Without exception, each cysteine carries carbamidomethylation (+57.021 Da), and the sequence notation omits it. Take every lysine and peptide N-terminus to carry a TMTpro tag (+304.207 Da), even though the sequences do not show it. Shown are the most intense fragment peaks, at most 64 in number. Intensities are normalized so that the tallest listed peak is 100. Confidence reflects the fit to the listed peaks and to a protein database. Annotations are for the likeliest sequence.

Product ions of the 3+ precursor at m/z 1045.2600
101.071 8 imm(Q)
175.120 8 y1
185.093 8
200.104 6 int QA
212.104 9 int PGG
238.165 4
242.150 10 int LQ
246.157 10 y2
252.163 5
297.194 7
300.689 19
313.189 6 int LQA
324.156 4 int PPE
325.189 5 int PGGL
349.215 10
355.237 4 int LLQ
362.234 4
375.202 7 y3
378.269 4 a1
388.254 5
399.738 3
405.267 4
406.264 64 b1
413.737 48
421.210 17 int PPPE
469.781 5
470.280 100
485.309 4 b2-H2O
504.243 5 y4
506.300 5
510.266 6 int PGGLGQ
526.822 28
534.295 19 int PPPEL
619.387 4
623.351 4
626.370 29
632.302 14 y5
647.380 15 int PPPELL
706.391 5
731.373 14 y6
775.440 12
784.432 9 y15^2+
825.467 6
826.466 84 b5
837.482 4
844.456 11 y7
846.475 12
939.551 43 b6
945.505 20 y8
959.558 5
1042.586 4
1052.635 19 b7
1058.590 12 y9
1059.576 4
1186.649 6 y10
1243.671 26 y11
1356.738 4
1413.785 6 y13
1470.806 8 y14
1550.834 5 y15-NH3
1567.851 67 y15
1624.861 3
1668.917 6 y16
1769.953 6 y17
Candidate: TPPPELLQALTTPGGLGQLTLVQEEAR
Posterior probability: 99%
Formula: C133[13C]7H234N34[15N]2O44; Theoretical neutral mass: 3132.7355 Da; Intensity explained: 62%; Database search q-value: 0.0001; Protein match: Huntingtin (Htt, P42859); Protein positions: 365-391; Organism: Mus musculus; Neutral mass: 3132.758 Da; Order not fixed by the main ion series: P2-E5, Q8-L10, G15-L16

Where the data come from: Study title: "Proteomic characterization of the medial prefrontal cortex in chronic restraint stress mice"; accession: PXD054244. In terms of species, the sample is from Mus musculus. Recorded for this sample: material: medial prefrontal cortex. The digesting enzyme was trypsin. Instrument used: Orbitrap Fusion Lumos.